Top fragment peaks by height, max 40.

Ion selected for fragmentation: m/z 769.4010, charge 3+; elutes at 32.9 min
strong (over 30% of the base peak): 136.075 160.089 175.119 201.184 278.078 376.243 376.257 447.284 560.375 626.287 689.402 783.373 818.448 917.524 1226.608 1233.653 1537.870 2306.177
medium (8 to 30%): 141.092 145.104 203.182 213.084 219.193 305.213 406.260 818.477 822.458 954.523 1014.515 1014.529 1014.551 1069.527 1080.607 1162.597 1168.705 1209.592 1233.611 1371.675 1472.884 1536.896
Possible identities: {"(itraq8)-AALEEVYPDLTPEENRR": "very strong, 99%"}
Modified residues: an iTRAQ 8-plex tag on the N-terminus; Monoisotopic mass: 2305.1857 Da; Precursor error: -2.0 ppm; Protein match: 5'-3' exoribonuclease 2 (Xrn2, Q9DBR1); Residues the ladder does not order: P8-D9, L10-R16
Peak identities:
y1: 175.119
y8: 1014.529
y10: 1226.608
b1: 376.257
b2: 447.284
b3: 560.375
b4: 689.402
b5: 818.448
b6: 917.524
b7: 1080.607
y6-17: 783.373
y10-17: 1209.592
y11-18: 1371.675
precursor: 2306.177
internal-PEENR: 626.287
imm(Y): 136.075
tag ion: 305.213

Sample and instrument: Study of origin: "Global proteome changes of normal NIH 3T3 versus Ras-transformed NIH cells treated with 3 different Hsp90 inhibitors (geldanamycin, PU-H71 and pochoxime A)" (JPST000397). The biological source of the sample is Mus musculus. The sample: material: cultured fibroblast cells; time: 24 h treatment; medium: DMEM with 10% fetal bovine serum; mixed in run: normal NIH-3T3 and Ras-transformed NIH-3T3 cells treated with vehicle (DMSO), geldanamycin, PU-H71 or pochoxime A. The peptides result from digestion with trypsin. Spectra from TripleTOF 5600.